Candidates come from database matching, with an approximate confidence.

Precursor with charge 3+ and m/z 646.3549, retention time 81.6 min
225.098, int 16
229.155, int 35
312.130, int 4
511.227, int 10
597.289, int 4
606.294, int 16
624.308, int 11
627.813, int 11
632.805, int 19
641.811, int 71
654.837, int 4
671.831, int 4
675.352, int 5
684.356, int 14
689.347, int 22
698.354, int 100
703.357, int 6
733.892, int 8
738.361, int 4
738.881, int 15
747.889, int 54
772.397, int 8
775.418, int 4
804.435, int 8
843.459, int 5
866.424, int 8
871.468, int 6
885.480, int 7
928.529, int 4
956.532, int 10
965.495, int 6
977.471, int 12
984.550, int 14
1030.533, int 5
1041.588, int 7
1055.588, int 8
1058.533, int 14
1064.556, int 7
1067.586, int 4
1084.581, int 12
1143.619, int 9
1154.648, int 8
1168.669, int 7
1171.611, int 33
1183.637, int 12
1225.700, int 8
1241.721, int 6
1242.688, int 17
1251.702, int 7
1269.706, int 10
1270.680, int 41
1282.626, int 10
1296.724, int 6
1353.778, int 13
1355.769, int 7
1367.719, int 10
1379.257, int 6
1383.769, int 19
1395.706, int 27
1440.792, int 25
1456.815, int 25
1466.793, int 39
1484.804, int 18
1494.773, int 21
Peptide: SHSQAINTDRTALVLTPL [0.99]
Theoretical neutral mass: 1936.0378 Da | Error: +2.6 ppm | Matched intensity: 47% | Bond coverage: 11 of 17 | Observed mass: 1936.043 Da | Termini: one end was not made by the enzyme
Peak assignments: 698.35 b13^2; 641.81 b12^2; 747.89 b14^2; 229.16 y2; 1395.71 b13; 689.35 b13-H2O^2; 1494.77 b14; 632.81 b12-H2O^2; 606.29 b11^2; 225.10 b2; 738.88 b14-H2O^2; 624.31 b6; 1282.63 b12; 511.23 b5; 804.44 b15^2; 1296.72 y12-NH3; 738.36 b7; 312.13 b3; 597.29 b11-H2O^2

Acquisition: The sample was sourced from Mus musculus. Recorded for this sample: strain: CBB6F1; material: mandible (dentary); genotype: wild type; treatment: post-mortem at 21 °C; time: 24 h post-mortem. The sample was digested using trypsin. MS used: Q Exactive.